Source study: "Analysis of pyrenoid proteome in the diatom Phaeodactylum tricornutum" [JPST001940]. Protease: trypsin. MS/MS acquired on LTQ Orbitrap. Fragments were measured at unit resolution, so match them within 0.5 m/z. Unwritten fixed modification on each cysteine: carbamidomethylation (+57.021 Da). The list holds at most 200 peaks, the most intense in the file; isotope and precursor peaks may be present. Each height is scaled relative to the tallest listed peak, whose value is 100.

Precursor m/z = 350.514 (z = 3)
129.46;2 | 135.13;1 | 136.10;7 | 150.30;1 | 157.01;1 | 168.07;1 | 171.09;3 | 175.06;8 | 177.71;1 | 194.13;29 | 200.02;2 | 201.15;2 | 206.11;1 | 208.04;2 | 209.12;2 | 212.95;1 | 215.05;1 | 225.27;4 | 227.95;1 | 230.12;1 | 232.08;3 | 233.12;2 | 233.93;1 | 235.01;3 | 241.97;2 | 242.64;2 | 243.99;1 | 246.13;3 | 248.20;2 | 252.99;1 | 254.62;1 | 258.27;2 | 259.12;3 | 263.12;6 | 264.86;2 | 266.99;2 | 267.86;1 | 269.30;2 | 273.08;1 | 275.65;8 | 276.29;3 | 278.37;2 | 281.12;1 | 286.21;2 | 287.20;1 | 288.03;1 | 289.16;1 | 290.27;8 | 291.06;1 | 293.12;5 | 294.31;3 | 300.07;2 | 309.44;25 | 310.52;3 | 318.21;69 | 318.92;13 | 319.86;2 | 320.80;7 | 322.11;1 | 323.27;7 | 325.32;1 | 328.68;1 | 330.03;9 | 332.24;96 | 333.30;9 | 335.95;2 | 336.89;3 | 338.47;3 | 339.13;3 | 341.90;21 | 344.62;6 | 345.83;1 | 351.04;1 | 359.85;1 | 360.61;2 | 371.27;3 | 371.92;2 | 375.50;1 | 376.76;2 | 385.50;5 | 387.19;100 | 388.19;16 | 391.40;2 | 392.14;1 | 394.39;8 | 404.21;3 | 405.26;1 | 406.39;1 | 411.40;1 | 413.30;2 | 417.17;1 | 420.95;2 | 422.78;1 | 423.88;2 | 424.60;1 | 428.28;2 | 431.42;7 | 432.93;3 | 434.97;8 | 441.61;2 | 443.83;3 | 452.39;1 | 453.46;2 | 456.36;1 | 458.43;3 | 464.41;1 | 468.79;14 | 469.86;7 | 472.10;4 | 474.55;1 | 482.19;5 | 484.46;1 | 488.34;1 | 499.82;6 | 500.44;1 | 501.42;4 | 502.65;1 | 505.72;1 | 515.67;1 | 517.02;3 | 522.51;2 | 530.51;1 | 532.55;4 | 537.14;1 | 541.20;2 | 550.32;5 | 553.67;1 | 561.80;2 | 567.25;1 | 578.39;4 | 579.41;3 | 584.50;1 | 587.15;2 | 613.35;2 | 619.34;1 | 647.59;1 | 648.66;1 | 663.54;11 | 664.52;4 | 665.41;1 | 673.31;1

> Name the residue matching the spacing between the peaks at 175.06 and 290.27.
A difference of 115.21 is observed; it matches aspartate (D), residue mass 115.03.

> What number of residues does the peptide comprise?
Length: 8 residues.

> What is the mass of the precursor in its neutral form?
The value is 1048.520 Da, the product of (m/z − 1.00728) and 3.

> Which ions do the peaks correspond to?
175.06 y1 +R, 290.27 y2 +D, 387.19 y3 +P, 194.13 y3^2+, 550.32 y4 +Y, 275.65 y4^2+, 468.79 y7^2+ +KEE, 371.27 b3 +IKE, 663.54 b5 +EY, 332.24 b5^2+, 136.10 imm(Y), 388.19 y3 isotope, 664.52 b5 isotope

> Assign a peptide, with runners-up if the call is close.
IKEEYPDR
Estimated confidence: 99%
Close rivals: none

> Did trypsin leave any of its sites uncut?
Yes, 1: after K2.

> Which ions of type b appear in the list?
b3 and b5.

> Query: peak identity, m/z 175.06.
The ion y1 gives the peak at m/z 175.06; it corresponds to the last residue (R), charge 1+.

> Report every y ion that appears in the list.
y1, y2, y3, y4 and y7.